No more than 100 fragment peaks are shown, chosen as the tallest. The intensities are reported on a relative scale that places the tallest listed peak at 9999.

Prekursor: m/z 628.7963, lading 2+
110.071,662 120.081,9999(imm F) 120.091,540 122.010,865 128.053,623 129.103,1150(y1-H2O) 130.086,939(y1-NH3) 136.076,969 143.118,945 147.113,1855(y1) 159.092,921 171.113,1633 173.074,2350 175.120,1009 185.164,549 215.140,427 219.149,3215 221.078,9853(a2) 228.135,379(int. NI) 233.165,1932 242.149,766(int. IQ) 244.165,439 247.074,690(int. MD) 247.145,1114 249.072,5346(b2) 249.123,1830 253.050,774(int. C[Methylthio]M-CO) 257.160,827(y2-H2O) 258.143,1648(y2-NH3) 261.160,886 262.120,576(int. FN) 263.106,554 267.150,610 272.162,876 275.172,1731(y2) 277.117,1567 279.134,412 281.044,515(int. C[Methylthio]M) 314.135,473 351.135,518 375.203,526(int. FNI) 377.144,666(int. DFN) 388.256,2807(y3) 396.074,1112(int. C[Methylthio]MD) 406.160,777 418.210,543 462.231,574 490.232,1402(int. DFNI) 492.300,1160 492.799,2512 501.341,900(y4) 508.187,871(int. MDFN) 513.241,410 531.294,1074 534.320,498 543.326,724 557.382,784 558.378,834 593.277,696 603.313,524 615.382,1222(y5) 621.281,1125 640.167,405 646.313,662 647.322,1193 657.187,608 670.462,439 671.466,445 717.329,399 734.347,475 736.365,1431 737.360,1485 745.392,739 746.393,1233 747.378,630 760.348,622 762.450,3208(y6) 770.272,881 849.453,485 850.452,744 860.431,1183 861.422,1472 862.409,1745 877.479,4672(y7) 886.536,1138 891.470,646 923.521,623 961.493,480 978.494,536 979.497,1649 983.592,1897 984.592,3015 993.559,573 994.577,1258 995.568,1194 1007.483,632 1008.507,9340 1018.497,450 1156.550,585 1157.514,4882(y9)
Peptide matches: {"VC[Methylthio]MDFNIIQK": 0.99}
Modified residues: methylthio (MMTS) blocking on C2
Elemental formula: C54H89N13O15S3
Monoisotopic mass: 1255.5763 Da
Matched intensity: 43%
Bond coverage: 9 of 9
Precursor neutral mass: 1255.578 Da
Residues the ladder does not order: none

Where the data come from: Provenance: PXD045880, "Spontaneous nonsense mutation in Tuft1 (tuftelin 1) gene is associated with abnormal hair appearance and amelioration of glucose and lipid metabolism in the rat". organism=Rattus norvegicus. Conditions of this sample: strain: BXH6 recombinant inbred; material: liver; genotype: wild type. Proteolysis was carried out with trypsin. The peptide ions were fragmented by HCD; the mass spectrometer was Orbitrap Exploris 480.